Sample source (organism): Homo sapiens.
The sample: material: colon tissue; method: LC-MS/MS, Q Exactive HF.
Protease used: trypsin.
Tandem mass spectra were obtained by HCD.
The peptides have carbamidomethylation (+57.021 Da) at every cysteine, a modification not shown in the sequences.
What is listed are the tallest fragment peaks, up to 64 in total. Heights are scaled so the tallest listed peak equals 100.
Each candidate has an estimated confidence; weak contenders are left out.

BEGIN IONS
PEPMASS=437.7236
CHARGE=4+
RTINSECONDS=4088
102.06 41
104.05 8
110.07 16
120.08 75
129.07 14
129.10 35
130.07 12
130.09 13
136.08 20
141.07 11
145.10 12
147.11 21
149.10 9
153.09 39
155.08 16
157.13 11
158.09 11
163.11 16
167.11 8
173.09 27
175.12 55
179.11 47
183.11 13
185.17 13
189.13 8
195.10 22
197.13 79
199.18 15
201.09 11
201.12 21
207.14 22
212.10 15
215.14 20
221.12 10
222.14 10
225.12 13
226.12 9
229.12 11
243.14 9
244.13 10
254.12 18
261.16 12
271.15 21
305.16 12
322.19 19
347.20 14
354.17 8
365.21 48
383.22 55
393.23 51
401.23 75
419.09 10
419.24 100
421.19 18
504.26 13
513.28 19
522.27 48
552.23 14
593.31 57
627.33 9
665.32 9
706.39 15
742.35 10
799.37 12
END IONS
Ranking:
* NRLENDGATALAEAFR (99%)
Calculated mass: 1746.8649 Da
Mass error: +0.2 ppm
Matched intensity: 34%
Backbone bonds with an ion: 11 of 15
Organism: Homo sapiens
Precursor neutral mass: 1746.865 Da
Stretches of unproven order: N1-R2, L3-E4, A8-A10
Ions assigned: 102.06 = E immonium, 120.08 = F immonium, 158.09 = y1-NH3, 175.12 = y1, 226.12 = int(ATA-H2O), 244.13 = int(ATA), 254.12 = b2-NH3, 271.15 = b2, 305.16 = y2-NH3, 322.19 = y2, 393.23 = y3, 504.26 = y4-H2O, 513.28 = b4, 522.27 = y4, 593.31 = y5, 627.33 = b5, 706.39 = y6, 742.35 = b6, 799.37 = b7